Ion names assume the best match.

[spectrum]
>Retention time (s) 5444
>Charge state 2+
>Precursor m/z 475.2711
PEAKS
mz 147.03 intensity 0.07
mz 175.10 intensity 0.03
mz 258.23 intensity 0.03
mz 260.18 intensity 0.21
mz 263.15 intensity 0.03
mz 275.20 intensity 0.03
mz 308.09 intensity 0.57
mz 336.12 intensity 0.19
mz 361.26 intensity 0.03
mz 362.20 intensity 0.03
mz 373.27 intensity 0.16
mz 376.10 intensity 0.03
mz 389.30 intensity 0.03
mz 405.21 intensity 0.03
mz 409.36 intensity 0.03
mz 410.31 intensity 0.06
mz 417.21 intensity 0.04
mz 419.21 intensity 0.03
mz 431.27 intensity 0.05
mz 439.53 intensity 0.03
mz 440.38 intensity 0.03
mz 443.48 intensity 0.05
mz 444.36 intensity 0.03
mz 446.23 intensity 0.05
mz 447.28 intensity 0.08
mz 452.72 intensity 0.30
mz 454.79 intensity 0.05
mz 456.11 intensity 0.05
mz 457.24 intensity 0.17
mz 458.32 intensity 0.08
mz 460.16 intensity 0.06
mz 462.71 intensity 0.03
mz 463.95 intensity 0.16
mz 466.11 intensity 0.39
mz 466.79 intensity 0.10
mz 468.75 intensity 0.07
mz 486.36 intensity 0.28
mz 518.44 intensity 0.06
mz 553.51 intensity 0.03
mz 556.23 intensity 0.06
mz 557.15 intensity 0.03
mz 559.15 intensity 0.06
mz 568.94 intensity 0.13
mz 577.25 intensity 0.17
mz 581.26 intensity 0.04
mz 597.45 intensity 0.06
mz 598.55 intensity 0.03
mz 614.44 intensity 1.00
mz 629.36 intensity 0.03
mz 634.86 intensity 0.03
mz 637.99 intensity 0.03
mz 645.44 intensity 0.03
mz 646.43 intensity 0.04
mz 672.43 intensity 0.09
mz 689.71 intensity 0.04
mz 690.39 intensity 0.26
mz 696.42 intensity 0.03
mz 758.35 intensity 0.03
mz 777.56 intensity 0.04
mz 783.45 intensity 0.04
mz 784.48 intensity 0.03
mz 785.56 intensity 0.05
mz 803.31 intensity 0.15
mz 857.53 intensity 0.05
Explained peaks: 147.03 (y1 +K), 260.18 (y2 +L), 373.27 (y3 +L), 486.36 (y4 +L), 614.44 (y5 +Q), 777.56 (y6 +Y), 336.12 (b2 +[Carbamidomethyl]-DY), 577.25 (b4 +QL), 690.39 (b5 +L), 803.31 (b6 +L), 597.45 (y5-NH3), 446.23 (b3-H2O), 559.15 (b4-H2O), 672.43 (b5-H2O), 308.09 (a2), 466.11 (precursor-H2O²⁺), 598.55 (y5-NH3 iso1)
Ranked matches: {"[Carbamidomethyl]-DYQLLLK": "65%", "D[Carbamidomethyl]YQLLLK": "25%"}
Too few site-determining ions to place the modification firmly.
Source protein: Protein YtsP (ytsP, O34553)
Taxon: Bacillus subtilis

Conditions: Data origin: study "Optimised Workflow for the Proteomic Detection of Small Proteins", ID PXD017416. The sample analysed here came from Bacillus subtilis subsp. subtilis str. 168. Experimental condition: strain: 168 trp+; material: cells; extract: trypsin digest; method: LTQ Orbitrap Elite, CID. Digestion protease: trypsin. Fragmentation | CID. Low-resolution MS/MS; allow 0.5 m/z on fragment masses.